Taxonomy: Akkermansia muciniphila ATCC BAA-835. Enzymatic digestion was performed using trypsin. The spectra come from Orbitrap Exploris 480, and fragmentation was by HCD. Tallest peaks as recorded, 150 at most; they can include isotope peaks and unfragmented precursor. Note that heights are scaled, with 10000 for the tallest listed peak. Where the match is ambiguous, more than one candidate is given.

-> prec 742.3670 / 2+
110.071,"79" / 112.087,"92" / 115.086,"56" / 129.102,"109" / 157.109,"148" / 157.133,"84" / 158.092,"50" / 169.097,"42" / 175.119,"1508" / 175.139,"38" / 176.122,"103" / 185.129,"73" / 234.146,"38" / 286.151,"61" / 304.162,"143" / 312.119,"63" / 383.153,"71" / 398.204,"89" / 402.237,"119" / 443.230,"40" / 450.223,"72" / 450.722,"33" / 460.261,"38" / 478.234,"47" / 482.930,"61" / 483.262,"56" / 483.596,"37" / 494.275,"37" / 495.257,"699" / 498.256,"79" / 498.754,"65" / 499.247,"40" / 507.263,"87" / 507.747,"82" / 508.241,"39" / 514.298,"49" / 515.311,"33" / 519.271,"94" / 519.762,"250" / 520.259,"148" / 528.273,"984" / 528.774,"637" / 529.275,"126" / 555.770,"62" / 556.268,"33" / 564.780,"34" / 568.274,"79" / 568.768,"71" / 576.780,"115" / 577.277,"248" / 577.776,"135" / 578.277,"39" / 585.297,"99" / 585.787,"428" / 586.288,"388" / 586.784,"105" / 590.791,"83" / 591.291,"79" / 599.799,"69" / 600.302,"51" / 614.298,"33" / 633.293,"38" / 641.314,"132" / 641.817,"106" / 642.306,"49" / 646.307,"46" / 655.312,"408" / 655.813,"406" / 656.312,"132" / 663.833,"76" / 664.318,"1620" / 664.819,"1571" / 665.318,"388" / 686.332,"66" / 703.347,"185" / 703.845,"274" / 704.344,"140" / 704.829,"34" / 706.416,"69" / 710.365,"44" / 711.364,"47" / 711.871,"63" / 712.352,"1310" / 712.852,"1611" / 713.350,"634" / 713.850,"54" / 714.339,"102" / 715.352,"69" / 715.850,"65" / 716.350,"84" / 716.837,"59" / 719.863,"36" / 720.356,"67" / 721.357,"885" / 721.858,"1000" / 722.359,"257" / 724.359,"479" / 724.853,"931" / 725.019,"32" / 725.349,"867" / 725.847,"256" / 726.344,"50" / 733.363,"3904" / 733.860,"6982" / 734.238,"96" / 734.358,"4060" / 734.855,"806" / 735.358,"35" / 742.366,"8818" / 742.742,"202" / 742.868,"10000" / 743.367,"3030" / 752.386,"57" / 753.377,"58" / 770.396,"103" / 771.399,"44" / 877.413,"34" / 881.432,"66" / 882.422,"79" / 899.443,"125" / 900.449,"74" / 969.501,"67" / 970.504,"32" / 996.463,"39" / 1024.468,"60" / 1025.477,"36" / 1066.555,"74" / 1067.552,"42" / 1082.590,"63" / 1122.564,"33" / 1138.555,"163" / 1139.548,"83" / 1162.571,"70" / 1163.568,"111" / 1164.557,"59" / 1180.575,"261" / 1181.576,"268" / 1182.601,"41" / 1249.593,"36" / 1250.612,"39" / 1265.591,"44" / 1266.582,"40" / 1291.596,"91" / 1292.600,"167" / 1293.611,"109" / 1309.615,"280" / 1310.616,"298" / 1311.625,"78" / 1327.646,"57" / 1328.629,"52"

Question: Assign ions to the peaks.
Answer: immonium R-NH3 at 112.09 | y1-H2O at 157.11 | a2 at 157.13 | y1-NH3 at 158.09 | y1 at 175.12 | y1 13C at 176.12 | b2 at 185.13 | y2-H2O at 286.15 | y2 at 304.16 | y6 2+ at 450.22 | y6 2+ 13C at 450.72 | y3 at 460.26 | y7-H2O 2+ at 519.27 | y7-NH3 2+ at 519.76 | y7-NH3 2+ 13C at 520.26 | y7 2+ at 528.27 | y7 2+ 13C at 528.77 | y7 2+ 13C2 at 529.28 | b5-NH3 at 568.27 | y8-H2O 2+ at 576.78 | y8-NH3 2+ at 577.28 | y8-NH3 2+ 13C at 577.78 | y8-NH3 2+ 13C2 at 578.28 | b5 at 585.30 | y8 2+ at 585.79 | y8 2+ 13C at 586.29 | b9 2+ at 590.79 | b9 2+ 13C at 591.29 | b10-H2O 2+ at 646.31 | b10 2+ at 655.31 | b10 2+ 13C at 655.81 | b10 2+ 13C2 at 656.31 | b6 at 714.34 | precursor-H2O 2+ at 733.36 | precursor-NH3 2+ at 733.86 | precursor-NH3 2+ 13C at 734.36 | precursor-NH3 2+ 13C2 at 734.86 | precursor-NH3 2+ 13C3 at 735.36 | precursor 2+ at 742.37 | precursor 2+ 13C at 742.87 | precursor 2+ 13C2 at 743.37 | y5-H2O at 752.39 | y5 at 770.40 | y5 13C at 771.40 | b7 at 877.41 | y6-H2O at 881.43 | y6 at 899.44 | y6 13C at 900.45 | b8 at 1024.47 | b8 13C at 1025.48 | b9-H2O at 1162.57 | b9 at 1180.58 | b9 13C at 1181.58 | b10-H2O at 1291.60 | b10-NH3 at 1292.60 | b10-NH3 13C at 1293.61 | b10 at 1309.62 | b10 13C at 1310.62 | b10 13C2 at 1311.63

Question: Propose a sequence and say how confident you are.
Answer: LAEDREYFRER
P(correct): 99%
Competing matches: none in contention

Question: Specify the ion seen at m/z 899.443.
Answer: What appears at m/z 899.443 is y6, namely the last 6 residues (EYFRER), charge 1+.

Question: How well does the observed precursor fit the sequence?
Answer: Taking 742.3680 as the calculated m/z, the error equals -1.4 ppm.

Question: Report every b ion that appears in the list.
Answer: b2, b5, b6, b7, b8, b9 and b10.

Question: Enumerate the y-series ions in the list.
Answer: y1, y2, y3, y5, y6, y7 and y8.